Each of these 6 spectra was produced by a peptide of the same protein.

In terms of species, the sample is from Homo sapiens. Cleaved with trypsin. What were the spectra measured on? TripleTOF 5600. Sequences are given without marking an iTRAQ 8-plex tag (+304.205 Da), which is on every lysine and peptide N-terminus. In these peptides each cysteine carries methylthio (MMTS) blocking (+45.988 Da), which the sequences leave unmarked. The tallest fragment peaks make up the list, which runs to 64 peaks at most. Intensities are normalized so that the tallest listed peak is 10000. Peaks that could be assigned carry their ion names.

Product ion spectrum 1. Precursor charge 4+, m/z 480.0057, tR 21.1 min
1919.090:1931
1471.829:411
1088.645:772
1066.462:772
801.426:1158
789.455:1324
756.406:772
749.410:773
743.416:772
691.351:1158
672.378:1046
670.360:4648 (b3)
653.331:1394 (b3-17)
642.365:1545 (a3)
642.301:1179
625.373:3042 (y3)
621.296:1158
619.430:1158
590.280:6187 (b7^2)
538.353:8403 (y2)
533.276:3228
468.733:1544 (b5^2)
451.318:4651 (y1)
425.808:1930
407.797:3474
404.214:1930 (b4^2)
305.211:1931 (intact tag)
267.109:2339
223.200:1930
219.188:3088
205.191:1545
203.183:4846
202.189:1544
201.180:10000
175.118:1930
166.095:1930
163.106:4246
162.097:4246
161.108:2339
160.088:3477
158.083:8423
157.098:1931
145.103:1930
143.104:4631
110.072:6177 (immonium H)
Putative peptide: NNHHEENISSK
Assignment confidence: firm, 99%

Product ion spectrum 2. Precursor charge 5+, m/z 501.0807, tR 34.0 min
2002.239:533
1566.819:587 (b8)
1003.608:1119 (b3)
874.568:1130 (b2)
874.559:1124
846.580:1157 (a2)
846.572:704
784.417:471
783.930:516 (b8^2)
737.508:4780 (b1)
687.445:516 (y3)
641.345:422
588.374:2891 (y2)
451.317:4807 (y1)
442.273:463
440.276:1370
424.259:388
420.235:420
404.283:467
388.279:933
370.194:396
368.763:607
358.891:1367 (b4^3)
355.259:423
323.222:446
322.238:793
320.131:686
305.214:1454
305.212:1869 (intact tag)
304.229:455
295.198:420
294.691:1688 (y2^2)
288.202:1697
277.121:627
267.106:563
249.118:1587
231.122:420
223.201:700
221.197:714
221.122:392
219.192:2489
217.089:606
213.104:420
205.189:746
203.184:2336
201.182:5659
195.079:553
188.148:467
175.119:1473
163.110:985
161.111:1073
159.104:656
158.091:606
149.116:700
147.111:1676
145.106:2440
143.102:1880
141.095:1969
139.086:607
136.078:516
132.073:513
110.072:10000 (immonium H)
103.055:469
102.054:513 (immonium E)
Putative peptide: KHEAFETDFTVHK
Assignment confidence: good, 90%

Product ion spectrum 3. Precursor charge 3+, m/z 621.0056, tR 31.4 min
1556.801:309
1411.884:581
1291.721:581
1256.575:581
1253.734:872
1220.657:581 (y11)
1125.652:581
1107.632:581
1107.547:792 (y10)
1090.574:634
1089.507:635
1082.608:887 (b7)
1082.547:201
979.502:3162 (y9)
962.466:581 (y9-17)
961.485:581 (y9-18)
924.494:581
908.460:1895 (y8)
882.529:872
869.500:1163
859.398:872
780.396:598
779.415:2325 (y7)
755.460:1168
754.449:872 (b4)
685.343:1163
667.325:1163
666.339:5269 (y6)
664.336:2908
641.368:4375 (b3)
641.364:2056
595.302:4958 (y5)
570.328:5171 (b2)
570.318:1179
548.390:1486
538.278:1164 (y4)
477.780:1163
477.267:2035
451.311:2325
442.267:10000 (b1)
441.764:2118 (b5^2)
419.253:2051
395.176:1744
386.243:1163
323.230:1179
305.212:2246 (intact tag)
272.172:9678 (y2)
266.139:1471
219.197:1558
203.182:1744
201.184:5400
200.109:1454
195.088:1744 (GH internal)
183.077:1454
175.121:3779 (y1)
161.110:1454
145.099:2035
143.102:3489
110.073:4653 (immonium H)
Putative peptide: HQALQAEIAGHEPR
Assignment confidence: firm, 99%

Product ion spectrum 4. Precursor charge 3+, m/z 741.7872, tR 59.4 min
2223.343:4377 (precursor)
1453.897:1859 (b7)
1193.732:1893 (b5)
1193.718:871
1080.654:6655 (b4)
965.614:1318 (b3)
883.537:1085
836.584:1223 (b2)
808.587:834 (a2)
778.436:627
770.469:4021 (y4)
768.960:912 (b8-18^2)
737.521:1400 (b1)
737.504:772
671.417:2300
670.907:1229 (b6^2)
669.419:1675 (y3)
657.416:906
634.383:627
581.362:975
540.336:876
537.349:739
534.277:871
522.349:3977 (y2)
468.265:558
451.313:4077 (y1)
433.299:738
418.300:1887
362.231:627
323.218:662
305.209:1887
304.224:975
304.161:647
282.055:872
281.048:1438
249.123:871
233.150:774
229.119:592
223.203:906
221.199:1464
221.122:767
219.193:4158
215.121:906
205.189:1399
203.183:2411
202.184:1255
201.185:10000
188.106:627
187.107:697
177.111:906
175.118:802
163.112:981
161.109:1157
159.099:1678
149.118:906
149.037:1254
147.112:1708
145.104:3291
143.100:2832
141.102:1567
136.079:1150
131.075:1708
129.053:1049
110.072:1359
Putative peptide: KVEDLFLTFAK
Assignment confidence: firm, 99%

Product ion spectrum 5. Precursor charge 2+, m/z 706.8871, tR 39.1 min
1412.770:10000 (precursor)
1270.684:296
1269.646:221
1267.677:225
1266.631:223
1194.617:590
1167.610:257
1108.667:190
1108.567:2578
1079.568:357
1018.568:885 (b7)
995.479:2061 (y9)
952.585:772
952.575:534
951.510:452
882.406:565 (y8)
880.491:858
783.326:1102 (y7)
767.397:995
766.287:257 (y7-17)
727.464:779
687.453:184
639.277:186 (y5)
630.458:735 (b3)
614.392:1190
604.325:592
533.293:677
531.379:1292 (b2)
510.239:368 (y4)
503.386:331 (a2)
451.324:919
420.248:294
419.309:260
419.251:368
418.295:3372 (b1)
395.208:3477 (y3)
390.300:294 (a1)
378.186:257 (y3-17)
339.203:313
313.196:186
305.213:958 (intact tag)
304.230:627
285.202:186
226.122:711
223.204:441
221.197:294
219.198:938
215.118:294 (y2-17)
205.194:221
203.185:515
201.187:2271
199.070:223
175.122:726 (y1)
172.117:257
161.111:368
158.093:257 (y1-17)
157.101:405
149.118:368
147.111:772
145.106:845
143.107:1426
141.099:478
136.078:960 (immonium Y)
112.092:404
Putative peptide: LLVGSEDYGR
Assignment confidence: firm, 99%

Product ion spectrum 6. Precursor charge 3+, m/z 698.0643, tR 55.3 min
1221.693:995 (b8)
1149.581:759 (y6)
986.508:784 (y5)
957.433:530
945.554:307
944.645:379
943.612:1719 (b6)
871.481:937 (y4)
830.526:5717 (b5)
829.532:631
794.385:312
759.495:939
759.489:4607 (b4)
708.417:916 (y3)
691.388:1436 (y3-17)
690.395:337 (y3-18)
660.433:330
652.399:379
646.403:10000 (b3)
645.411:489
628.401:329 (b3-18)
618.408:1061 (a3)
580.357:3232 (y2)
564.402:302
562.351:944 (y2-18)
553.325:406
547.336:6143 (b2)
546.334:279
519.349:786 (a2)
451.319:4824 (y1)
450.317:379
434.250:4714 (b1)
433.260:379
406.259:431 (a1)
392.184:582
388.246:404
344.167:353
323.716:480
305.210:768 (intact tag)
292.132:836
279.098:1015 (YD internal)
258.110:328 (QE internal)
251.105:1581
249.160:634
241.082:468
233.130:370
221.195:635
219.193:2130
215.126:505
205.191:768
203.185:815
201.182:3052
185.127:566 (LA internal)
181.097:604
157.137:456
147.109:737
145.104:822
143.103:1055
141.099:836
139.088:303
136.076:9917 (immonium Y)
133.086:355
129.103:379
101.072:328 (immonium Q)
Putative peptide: ELVLALYDYQEK
Assignment confidence: firm, 99%

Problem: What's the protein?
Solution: Spectrin alpha chain, non-erythrocytic 1 (SPTAN1, Q13813).